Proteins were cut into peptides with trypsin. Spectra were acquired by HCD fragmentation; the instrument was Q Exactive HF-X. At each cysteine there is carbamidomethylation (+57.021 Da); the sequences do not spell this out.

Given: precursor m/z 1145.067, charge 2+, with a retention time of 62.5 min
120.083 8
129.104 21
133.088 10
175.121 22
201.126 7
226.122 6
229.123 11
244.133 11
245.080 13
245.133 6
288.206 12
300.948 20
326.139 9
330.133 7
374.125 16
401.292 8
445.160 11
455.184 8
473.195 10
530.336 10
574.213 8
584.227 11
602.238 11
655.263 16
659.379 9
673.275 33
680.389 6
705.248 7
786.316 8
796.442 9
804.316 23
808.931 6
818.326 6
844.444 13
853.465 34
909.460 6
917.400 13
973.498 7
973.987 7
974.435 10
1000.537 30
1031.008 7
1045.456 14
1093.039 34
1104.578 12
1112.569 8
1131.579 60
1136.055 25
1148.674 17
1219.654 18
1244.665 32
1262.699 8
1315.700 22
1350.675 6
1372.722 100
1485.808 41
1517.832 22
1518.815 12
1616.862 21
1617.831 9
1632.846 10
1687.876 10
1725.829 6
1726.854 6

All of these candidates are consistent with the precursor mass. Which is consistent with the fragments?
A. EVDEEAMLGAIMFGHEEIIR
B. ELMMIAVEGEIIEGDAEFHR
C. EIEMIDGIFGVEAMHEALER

A
b and y ions that find a matching peak: 25 for A, 1 for B and 1 for C.

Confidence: almost certain, 99%
Peaks accounted for:
1372.722  y12
1131.579  y9
1485.808  y13
853.465  y7
673.275  b6
1244.665  y10
1000.537  y8
1136.055  precursor-18^2
804.316  b7
175.121  y1
1315.700  y11
1616.862  y14
374.125  internal-DEE
655.263  b6-18
1045.456  b10
245.080  internal-DE
917.400  b8
844.444  y15^2
288.206  y2
445.160  internal-DEEA
584.227  b5-18
229.123  b2
602.238  b5
473.195  b4
1687.876  y15
530.336  y4
974.435  b9
796.442  y6
659.379  y5
326.139  b3-18
786.316  b7-18
401.292  y3
120.083  Imm-F
455.184  b4-18
201.126  a2
973.498  y17^2
1031.008  y18^2
330.133  internal-EEA
808.931  y14^2
245.133  internal-ML